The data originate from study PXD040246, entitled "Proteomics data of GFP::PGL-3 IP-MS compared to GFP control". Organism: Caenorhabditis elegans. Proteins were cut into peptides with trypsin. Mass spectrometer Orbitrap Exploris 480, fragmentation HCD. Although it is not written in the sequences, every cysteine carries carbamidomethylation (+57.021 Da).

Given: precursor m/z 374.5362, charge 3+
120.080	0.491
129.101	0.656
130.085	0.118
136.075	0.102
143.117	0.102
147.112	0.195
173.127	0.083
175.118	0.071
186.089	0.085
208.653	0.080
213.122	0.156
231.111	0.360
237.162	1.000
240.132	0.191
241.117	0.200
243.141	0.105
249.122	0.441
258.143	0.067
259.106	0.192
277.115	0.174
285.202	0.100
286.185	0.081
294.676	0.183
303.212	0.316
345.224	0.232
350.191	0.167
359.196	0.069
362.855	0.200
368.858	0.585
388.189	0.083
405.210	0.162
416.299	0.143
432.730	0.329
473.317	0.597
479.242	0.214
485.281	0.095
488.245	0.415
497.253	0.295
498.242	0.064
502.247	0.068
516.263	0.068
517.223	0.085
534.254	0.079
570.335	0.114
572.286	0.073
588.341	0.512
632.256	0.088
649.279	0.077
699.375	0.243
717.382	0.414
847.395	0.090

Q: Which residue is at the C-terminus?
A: K, lysine.

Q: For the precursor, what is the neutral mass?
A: Result 1120.587 Da; calc: (m/z − 1.00728) × 3.

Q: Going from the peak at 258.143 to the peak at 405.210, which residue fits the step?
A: Delta = 147.067; match: phenylalanine (F) (residue mass 147.068).

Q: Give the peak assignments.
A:
- 147.112: y1+
- 303.212: y2+
- 416.299: y3+
- 208.653: y3++
- 473.317: y4+
- 237.162: y4++
- 588.341: y5+
- 294.676: y5++
- 717.382: y6+
- 359.196: y6++
- 432.730: y7++
- 497.253: y8++
- 258.143: b2+
- 405.210: b3+
- 534.254: b4+
- 649.279: b5+
- 488.245: b8++
- 129.101: y1-H2O+
- 130.085: y1-NH3+
- 285.202: y2-H2O+
- 286.185: y2-NH3+
- 570.335: y5-H2O+
- 699.375: y6-H2O+
- 350.191: y6-H2O++
- 240.132: b2-H2O+
- 241.117: b2-NH3+
- 388.189: b3-NH3+
- 517.223: b4-NH3+
- 632.256: b5-NH3+
- 479.242: b8-H2O++
- 368.858: parent-NH3+++
- 249.122: int. EF-CO
- 259.106: int. EF-H2O
- 277.115: int. EF
- 120.080: imm F

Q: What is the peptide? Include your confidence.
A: KEFEDGIRK
Probability correct: 0.99

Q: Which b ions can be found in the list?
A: b2, b3, b4, b5 and b8.

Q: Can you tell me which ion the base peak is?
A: The ion y4++ accounts for m/z 237.162: the last 4 residues (GIRK), charge 2+.

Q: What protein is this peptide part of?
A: Pre-mRNA-splicing factor Syf1/CRNKL1-like C-terminal HAT-repeats domain-containing protein (syf-3, A9D4S6), residues 73 to 81.

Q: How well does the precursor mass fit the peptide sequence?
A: The error is -0.8 ppm relative to the theoretical m/z of 374.5365.